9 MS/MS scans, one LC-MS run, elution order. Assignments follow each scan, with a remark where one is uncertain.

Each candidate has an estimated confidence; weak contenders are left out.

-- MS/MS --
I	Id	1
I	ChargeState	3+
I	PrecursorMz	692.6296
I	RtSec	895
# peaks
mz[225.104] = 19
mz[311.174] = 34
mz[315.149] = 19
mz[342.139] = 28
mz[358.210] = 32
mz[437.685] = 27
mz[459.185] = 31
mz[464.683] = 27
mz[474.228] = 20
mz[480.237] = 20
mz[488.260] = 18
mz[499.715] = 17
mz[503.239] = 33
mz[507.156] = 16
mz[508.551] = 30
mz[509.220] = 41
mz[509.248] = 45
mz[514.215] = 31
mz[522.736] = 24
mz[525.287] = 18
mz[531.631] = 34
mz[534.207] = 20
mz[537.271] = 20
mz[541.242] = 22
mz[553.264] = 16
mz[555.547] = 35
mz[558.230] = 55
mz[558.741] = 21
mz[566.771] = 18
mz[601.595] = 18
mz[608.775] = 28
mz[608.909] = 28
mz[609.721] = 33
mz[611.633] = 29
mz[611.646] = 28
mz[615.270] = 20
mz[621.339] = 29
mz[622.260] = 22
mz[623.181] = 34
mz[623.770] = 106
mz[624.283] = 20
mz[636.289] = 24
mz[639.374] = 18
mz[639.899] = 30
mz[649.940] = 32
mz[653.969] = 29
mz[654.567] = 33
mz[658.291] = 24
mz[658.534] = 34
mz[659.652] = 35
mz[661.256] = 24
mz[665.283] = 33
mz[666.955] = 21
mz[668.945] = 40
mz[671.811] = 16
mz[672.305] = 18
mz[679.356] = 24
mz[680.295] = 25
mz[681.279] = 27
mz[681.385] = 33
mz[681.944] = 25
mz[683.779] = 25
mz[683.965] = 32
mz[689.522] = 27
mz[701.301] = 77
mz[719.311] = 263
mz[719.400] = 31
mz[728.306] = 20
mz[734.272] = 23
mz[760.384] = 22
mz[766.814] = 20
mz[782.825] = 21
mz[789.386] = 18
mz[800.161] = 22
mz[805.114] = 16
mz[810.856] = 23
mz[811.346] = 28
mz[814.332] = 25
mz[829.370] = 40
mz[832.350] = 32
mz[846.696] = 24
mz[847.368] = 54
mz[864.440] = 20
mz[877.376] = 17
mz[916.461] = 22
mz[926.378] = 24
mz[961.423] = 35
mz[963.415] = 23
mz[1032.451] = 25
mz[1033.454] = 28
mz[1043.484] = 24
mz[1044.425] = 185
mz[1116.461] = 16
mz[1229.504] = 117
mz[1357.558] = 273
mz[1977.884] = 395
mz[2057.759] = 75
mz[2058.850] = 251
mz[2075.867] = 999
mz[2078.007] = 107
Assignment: ADHRSS[Phospho]PNVANQPPS[Phospho]PGGK (confidence 0.65) or ADHRS[Phospho]SPNVANQPPS[Phospho]PGGK (confidence 0.20)
The doubt is over which residue is modified.
From protein: Afadin (AFDN, P55196)
Species: Homo sapiens
Explained peaks, assuming the first: 358.210 [y4] | 622.260 [y6] | 719.311 [y7] | 847.368 [y8] | 961.423 [y9] | 1032.451 [y10] | 671.811 [y13 2+] | 668.945 [y18 3+] | 480.237 [b4] | 734.272 [b6] | 1044.425 [b9] | 558.230 [b10 2+] | 1229.504 [b11] | 1357.558 [b12] | 621.339 [y7-H3PO4] | 701.301 [y7-H2O] | 311.174 [y7-H3PO4 2+] | 829.370 [y8-H2O] | 636.289 [b6-H3PO4] | 509.248 [b10-H3PO4 2+] | 810.856 [b15-H3PO4 2+] | 2075.867 [precursor] | 1033.454 [y10 iso1]

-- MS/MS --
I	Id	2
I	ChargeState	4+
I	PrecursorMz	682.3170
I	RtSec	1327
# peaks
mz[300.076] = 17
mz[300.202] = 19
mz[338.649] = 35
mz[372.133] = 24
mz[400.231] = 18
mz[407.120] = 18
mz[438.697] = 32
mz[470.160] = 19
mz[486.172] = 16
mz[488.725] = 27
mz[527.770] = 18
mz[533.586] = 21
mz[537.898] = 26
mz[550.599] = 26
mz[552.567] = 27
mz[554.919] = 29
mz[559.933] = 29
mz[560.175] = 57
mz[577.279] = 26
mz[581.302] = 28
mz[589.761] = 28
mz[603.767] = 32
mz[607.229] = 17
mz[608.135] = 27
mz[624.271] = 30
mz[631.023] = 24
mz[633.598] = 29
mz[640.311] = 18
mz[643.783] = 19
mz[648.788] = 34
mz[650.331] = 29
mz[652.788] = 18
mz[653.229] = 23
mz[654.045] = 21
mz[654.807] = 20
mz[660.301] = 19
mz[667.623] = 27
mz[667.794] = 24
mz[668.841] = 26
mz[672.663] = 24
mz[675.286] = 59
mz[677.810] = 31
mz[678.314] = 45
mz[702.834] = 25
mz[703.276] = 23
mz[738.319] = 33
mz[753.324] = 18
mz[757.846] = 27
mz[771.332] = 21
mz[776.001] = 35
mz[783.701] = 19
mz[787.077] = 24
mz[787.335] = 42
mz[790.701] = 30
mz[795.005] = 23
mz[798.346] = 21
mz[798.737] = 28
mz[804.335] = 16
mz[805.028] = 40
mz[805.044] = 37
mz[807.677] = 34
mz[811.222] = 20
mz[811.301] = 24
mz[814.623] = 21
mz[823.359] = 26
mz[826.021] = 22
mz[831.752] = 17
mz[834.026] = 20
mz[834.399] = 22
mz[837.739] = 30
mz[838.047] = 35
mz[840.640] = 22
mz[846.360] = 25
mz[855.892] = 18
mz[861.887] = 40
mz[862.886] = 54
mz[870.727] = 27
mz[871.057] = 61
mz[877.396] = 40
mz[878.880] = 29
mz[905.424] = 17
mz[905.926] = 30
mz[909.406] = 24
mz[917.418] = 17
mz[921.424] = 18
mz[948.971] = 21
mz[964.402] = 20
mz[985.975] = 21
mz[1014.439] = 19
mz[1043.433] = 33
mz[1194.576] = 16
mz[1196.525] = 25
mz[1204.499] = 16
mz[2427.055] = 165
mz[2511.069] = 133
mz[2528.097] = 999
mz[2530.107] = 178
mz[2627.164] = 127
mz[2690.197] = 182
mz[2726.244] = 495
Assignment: VVTTNY[Phospho]KPVANHQYNIEY[Phospho]ERK (confidence 0.85)
Mods: phosphorylation on Y6 and phosphorylation on Y18
Formula: C115H178N32O41P2
From protein: General transcription factor IIF subunit 2 (GTF2F2, P13984)
Species: Homo sapiens
Residues whose order the peaks leave open: N5-A10, N11-H12, Q13-N15, Y18-K21
Explained peaks: 675.286 [y4] | 804.335 [y5] | 917.418 [y6] | 787.335 [y11 2+] | 776.001 [y17 3+] | 2427.055 [y18] | 2528.097 [y19] | 2627.164 [y20] | 577.279 [b10 2+] | 702.834 [b12 2+] | 905.424 [b15 2+] | 1014.439 [y7-NH3] | 652.788 [y9-H2O 2+] | 2511.069 [y19-NH3] | 677.810 [precursor-H2O 4+] | 2726.244 [precursor] | 486.172 [int. NY[Phospho]K] | 560.175 [int. TTNY[Phospho]] | 905.926 [b15 2+ iso1]

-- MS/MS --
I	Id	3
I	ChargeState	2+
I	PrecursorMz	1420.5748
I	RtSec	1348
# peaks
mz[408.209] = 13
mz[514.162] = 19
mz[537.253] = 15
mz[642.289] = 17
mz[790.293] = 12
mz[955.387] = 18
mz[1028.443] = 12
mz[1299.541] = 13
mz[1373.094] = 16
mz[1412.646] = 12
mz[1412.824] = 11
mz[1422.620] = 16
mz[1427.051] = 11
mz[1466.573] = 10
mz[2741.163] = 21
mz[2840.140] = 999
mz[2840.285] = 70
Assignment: ENMAQESSIQEQGVTSNTS[Phospho]DSESSSK (confidence 0.15) or ENMAQESSIQEQGVTS[Phospho]NTSDSESSSK (confidence 0.10) or ENMAQESSIQEQGVTSNT[Phospho]SDSESSSK (confidence 0.10) or ENMAQESSIQEQGVTSNTSDS[Phospho]ESSSK (confidence 0.10)
The doubt is over which residue is modified.
Explained peaks, assuming the first: 408.209 [y4] | 537.253 [y5] | 790.293 [b7] | 2840.140 [precursor]

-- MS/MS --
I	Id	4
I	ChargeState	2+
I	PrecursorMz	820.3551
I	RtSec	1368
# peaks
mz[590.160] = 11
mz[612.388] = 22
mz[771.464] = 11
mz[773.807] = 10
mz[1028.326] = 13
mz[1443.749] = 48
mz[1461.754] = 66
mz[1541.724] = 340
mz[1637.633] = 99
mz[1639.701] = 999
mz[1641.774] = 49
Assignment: S[Phospho]HSES[Phospho]PSRLPINR (confidence 0.30) or SHS[Phospho]ES[Phospho]PSRLPINR (confidence 0.20) or S[Phospho]HS[Phospho]ESPSRLPINR (confidence 0.05)
The doubt is over which residue is modified.
Explained peaks, assuming the first: 612.388 [y5] | 1028.326 [b8] | 590.160 [b5-H3PO4] | 1639.701 [precursor]

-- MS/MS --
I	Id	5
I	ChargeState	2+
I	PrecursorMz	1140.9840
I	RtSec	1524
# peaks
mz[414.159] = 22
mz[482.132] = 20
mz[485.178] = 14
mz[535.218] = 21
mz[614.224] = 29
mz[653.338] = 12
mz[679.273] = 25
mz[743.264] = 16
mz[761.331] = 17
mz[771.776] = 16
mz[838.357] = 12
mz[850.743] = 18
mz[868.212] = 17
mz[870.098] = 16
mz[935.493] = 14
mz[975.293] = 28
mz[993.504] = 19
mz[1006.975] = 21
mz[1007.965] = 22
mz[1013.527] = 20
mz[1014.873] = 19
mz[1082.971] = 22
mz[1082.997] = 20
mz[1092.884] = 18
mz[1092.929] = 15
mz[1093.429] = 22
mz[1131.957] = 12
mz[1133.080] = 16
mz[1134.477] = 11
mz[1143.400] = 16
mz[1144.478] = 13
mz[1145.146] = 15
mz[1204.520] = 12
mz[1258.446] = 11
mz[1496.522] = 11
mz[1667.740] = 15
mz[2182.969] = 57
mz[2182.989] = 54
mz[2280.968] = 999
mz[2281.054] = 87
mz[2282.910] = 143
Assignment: IY[Phospho]QEEEMPESGAGSEFNRK (confidence 0.60)
Explained peaks: 1667.740 [y15] | 485.178 [b3] | 614.224 [b4] | 743.264 [b5] | 761.331 [y14-NH3 2+] | 1131.957 [precursor-H2O 2+]

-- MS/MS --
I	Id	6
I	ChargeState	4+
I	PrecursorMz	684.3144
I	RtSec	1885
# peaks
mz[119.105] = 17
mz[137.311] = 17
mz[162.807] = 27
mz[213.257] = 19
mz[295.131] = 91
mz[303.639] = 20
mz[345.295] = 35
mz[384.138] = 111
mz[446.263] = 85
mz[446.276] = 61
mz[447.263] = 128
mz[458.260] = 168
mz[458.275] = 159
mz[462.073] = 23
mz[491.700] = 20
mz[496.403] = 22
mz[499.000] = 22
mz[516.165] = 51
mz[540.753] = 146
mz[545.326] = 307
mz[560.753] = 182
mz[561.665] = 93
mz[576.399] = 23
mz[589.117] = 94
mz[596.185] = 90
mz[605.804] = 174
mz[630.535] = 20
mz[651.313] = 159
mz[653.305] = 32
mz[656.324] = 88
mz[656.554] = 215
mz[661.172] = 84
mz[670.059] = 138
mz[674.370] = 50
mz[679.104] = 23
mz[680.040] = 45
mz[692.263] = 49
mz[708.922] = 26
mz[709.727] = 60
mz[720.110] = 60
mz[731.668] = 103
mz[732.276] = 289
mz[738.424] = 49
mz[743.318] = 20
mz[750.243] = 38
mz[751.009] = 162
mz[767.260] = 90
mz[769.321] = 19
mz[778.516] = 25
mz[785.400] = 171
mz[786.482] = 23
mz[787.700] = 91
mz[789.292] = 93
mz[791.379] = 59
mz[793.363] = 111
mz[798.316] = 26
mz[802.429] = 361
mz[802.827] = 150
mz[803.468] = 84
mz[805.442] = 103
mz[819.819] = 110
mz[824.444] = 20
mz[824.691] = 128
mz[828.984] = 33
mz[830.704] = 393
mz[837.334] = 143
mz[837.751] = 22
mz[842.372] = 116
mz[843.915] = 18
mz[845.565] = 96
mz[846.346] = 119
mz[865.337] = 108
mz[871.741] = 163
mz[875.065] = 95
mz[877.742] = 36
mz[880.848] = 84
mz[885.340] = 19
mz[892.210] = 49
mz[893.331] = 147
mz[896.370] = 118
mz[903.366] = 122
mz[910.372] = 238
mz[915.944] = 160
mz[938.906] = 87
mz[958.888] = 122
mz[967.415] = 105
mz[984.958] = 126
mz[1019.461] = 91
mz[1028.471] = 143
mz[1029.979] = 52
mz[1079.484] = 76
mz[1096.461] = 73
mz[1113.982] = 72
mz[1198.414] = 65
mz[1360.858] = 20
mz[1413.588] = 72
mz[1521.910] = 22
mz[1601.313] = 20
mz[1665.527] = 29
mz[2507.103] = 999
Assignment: NLEEGHSSTVAAHY[Phospho]NELQEVGLEK (confidence 0.85)
Mods: phosphorylation on Y14
Formula: C113H177N32O45P
From protein: mRNA cap guanine-N(7) methyltransferase (RNMT, O43148)
Species: Homo sapiens
Residues whose order the peaks leave open: N1-L2, E4-E16, G21-K24
Explained peaks: 446.263 [y4] | 545.326 [y5] | 674.370 [y6] | 802.429 [y7] | 458.260 [y8 2+] | 793.363 [y21 3+] | 2507.103 [y22] | 910.372 [b16 2+] | 785.400 [y7-NH3] | 1019.461 [y18-NH3 2+] | 837.334 [b8-NH3]

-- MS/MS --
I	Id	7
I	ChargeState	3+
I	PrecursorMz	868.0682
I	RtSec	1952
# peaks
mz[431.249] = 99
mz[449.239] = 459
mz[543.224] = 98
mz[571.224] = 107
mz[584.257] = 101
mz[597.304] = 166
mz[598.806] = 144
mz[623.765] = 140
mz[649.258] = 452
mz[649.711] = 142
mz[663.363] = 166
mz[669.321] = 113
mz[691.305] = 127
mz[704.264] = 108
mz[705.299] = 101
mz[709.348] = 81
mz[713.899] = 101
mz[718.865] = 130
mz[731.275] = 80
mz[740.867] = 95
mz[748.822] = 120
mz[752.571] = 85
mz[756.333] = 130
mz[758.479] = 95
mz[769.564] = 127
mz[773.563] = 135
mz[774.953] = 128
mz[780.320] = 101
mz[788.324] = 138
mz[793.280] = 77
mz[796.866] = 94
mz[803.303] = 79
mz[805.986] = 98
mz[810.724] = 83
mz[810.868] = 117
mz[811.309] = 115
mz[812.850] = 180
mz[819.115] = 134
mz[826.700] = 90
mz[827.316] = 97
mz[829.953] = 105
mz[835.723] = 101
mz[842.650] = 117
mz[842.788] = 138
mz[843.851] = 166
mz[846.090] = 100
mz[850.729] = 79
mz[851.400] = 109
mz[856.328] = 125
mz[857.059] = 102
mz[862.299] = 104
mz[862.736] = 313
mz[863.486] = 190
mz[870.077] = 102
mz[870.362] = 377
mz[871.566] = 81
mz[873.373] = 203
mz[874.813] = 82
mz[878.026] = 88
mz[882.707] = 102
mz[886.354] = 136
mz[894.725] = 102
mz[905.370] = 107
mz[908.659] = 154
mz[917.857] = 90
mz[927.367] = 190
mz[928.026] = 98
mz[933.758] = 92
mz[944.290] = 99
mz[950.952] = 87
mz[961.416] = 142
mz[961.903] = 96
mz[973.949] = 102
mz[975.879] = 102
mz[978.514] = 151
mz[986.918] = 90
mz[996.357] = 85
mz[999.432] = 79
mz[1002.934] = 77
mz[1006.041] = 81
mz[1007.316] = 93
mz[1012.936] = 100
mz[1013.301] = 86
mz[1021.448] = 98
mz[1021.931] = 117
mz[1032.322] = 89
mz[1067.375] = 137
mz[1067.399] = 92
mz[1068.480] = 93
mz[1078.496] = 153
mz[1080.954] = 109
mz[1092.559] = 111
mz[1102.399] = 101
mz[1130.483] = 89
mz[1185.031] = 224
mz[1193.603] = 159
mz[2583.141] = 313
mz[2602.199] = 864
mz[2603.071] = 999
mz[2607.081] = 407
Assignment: VLSRNS[Phospho]ADDEELTNDSLTLSQSK (confidence 0.50) or VLS[Phospho]RNSADDEELTNDSLTLSQSK (confidence 0.40)
The doubt is over which residue is modified.
From protein: PHD finger protein 14 (PHF14, O94880)
Species: Homo sapiens
Explained peaks, assuming the first: 449.239 [y4] | 663.363 [y6] | 863.486 [y8] | 978.514 [y9] | 1092.559 [y10] | 1193.603 [y11] | 597.304 [y11 2+] | 705.299 [b12 2+] | 812.850 [b14 2+] | 870.362 [b15 2+] | 1185.031 [b21 2+] | 961.416 [b17-H2O 2+] | 961.903 [b17-NH3 2+] | 1068.480 [b19-H2O 2+] | 2602.199 [precursor]

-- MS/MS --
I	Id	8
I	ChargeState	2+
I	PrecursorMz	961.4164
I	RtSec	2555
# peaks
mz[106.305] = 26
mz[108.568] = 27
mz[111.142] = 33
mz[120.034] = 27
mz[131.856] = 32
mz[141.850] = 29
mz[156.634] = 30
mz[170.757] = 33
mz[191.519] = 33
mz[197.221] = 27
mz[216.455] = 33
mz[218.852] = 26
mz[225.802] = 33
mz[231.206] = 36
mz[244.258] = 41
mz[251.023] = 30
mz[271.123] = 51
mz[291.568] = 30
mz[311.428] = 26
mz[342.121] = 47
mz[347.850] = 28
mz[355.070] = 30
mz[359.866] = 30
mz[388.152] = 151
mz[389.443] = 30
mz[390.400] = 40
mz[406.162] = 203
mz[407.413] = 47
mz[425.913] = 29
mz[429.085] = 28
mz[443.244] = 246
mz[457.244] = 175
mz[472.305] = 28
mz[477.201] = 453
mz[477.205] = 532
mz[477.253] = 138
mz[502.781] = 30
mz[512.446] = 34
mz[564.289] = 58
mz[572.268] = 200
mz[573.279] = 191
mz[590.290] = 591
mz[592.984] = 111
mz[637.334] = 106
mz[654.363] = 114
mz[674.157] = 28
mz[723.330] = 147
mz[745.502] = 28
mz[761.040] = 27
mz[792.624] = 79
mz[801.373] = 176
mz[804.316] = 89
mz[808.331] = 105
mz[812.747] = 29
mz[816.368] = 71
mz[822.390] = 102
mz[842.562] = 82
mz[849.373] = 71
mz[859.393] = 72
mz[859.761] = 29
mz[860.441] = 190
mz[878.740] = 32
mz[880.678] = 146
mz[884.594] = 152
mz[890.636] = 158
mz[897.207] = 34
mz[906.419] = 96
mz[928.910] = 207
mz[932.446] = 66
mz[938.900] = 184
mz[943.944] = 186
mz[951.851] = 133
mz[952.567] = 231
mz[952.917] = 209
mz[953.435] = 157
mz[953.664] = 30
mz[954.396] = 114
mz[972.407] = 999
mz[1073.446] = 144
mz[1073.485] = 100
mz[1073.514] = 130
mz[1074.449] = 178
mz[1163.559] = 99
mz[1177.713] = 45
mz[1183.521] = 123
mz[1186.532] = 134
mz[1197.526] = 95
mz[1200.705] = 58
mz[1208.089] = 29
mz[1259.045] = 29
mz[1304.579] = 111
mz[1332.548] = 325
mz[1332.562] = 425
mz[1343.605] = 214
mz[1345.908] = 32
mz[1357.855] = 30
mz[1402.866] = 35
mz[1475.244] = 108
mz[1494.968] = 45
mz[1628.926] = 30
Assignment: EEFAIMQTPAGELY[Phospho]DK (confidence 0.90)
Mods: phosphorylation on Y14
Formula: C82H125N18O31PS
From protein: Stalled ribosome sensor GCN1 (GCN1, Q92616)
Species: Homo sapiens
Residues whose order the peaks leave open: E1-F3, M6-Q7, P9-A10, G11-E12, L13-K16
Explained peaks: 804.316 [y6] | 972.407 [y8] | 1073.446 [y9] | 1332.548 [y11] | 723.330 [y12 2+] | 406.162 [b3] | 477.201 [b4] | 590.290 [b5] | 849.373 [b7] | 1304.579 [b12] | 954.396 [y8-H2O] | 1183.521 [y10-H2O] | 388.152 [b3-H2O] | 572.268 [b5-H2O] | 952.917 [precursor-NH3 2+] | 1074.449 [y9 iso1]

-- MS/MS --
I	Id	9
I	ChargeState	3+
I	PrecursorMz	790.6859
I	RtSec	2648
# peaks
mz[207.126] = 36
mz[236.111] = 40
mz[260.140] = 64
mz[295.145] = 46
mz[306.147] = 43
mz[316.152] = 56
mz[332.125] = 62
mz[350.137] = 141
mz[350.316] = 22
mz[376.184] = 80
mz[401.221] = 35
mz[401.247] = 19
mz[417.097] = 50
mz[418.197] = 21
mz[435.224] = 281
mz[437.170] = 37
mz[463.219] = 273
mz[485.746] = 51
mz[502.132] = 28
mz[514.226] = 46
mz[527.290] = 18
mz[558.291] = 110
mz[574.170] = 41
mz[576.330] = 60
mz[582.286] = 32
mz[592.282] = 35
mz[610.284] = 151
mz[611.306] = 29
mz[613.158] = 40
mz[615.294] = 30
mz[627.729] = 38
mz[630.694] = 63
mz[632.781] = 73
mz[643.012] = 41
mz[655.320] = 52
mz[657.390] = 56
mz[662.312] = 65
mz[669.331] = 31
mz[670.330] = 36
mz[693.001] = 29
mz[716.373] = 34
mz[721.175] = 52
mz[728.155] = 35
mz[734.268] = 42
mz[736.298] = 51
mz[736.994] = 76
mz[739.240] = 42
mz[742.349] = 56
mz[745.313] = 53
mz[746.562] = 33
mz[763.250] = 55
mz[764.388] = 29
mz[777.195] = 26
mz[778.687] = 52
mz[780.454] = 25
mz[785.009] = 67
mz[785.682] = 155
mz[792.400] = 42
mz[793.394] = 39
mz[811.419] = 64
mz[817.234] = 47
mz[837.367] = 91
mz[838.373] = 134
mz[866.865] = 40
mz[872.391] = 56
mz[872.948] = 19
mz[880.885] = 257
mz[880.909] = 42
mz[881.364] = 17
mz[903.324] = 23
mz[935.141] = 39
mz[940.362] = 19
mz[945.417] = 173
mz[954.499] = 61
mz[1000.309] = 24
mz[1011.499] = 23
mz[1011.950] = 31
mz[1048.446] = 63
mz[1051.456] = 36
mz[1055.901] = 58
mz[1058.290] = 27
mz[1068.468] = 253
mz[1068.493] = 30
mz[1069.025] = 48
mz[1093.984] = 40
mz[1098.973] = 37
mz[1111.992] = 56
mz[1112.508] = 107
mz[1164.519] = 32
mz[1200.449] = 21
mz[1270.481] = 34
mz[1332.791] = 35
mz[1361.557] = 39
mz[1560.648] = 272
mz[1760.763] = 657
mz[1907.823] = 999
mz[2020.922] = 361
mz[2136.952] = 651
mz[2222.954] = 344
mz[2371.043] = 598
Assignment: FSDLFSLAEEY[Phospho]EDSSTKPPK (confidence 0.90)
Mods: phosphorylation on Y11
Formula: C103H153N22O40P
From protein: Integrator complex subunit 3 (INTS3, Q68E01)
Species: Homo sapiens
Residues whose order the peaks leave open: E9-S14, S15-K20
Explained peaks: 657.390 [y6] | 745.313 [y12 2+] | 1560.648 [y13] | 837.367 [y14 2+] | 1760.763 [y15] | 880.885 [y15 2+] | 1907.823 [y16] | 2020.922 [y17] | 1068.468 [y18 2+] | 2222.954 [y19] | 1111.992 [y19 2+] | 350.137 [b3] | 463.219 [b4] | 610.284 [b5] | 485.746 [y9-H2O 2+] | 736.298 [y12-H2O 2+] | 945.417 [y16-H2O 2+] | 332.125 [b3-H2O] | 592.282 [b5-H2O] | 792.400 [b7-H2O] | 435.224 [a4] | 785.009 [precursor-NH3 3+] | 316.152 [int. SDL] | 376.184 [int. DLF]

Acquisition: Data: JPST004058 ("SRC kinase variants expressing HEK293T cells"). Sample species: Homo sapiens. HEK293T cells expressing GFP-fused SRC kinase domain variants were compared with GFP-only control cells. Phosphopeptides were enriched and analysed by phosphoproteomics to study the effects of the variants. Lysate digested with EasyPep Mini kit; phosphopeptides enriched with High-Select TiO2 kit; LC-MS/MS. enzyme=trypsin.